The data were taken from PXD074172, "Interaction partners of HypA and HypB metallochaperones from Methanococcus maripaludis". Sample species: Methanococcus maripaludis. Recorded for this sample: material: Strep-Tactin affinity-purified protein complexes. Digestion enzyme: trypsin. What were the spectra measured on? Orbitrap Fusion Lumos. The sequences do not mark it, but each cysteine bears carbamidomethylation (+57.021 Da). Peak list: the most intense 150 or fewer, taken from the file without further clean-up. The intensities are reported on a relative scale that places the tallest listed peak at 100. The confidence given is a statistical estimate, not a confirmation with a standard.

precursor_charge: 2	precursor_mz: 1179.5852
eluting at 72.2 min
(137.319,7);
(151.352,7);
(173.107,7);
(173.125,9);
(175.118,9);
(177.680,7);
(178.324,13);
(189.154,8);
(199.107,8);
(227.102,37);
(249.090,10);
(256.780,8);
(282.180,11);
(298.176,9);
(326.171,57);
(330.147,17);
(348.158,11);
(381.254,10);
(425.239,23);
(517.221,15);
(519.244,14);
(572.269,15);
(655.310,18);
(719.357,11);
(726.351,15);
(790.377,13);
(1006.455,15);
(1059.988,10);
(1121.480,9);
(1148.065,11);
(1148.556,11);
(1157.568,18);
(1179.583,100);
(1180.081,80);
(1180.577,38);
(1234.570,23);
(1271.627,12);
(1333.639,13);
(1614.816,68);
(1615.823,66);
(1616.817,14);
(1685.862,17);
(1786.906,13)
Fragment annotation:
519.244: y5
719.357: y7
790.377: y8
1006.455: y10
1121.480: y11
1234.570: y12
1333.639: y13
1614.816: y16
1685.862: y17
1786.906: y18
227.102: b2
326.171: b3
425.239: b4
572.269: b5
655.310: b6-H2O
726.351: b7-H2O
199.107: a2
298.176: a3
1179.583: precursor^2
249.090: int. M(+15.99)T
282.180: int. API
330.147: int. VM(+15.99)T-H2O
348.158: int. VM(+15.99)T
1180.081: precursor^2+i
1180.577: precursor^2+2i
1615.823: y16+i
1616.817: y16+2i
Peptide matches: {"(+26.02)-EAVVM(+15.99)TAPIAVLDSEASLDAADK": "90%"}
PTMs: an acetaldehyde adduct on the N-terminus and oxidation on M5; Precursor error: -4.8 ppm; Intensity explained: 82%; Backbone bonds with an ion: 13 of 22; Observed mass: 2357.156 Da; Order not fixed by the main ion series: E1-A2, P8-A10, S14-E15, S17-L18, D19-K23